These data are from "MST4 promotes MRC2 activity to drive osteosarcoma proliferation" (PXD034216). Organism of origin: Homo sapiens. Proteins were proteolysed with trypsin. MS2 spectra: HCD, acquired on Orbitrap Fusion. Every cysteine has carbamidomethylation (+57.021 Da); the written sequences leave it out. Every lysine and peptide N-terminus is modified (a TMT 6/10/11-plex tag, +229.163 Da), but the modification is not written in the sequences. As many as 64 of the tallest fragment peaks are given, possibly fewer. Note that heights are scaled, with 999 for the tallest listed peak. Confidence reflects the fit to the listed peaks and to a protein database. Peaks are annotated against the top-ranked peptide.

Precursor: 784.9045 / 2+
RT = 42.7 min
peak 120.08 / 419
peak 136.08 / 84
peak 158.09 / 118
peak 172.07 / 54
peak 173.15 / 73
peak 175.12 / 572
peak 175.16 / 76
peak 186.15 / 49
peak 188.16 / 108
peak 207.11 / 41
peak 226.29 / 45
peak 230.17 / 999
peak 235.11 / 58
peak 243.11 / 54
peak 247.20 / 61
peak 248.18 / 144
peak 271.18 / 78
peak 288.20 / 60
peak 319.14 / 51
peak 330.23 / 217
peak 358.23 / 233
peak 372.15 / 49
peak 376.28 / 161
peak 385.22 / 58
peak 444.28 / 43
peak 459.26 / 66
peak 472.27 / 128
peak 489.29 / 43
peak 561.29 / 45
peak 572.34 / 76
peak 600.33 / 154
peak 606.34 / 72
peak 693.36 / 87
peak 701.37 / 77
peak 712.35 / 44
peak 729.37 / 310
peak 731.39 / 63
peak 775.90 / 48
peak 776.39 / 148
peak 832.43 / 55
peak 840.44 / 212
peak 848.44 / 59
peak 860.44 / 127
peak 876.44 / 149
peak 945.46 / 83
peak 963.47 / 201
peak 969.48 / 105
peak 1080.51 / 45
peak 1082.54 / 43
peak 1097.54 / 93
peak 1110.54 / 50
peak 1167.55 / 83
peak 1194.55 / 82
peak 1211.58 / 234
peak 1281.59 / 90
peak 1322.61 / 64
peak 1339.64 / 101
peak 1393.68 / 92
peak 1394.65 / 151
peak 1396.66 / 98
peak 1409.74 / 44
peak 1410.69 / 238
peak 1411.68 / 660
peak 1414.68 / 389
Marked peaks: 120.08 F immonium, 158.09 y1-NH3, 172.07 GN internal, 175.12 y1, 207.11 FS-CO internal, 230.17 whole tag, 235.11 FS internal, 243.11 NQ internal, 271.18 y2-NH3, 288.20 y2, 319.14 FGN internal, 330.23 a1, 358.23 b1, 372.15 NQE internal, 385.22 y3-NH3, 444.28 a2, 459.26 y4, 472.27 b2, 572.34 a3, 600.33 b3, 606.34 y5, 693.36 y6, 701.37 a4, 712.35 b4-NH3, 729.37 b4, 775.90 precursor-H2O 2+, 776.39 precursor-NH3 2+, 840.44 y7, 848.44 a5, 876.44 b5, 945.46 b6-H2O, 963.47 b6, 969.48 y8, 1080.51 y9-NH3, 1082.54 a7, 1097.54 y9, 1110.54 b7, 1167.55 b8, 1194.55 y10-NH3, 1211.58 y10, 1281.59 b9
Proposed sequence: QNQEFSFGNLR
Posterior probability: 99%
PTMs: only the fixed ones | Mass error: -0.1 ppm | Explained intensity: 66%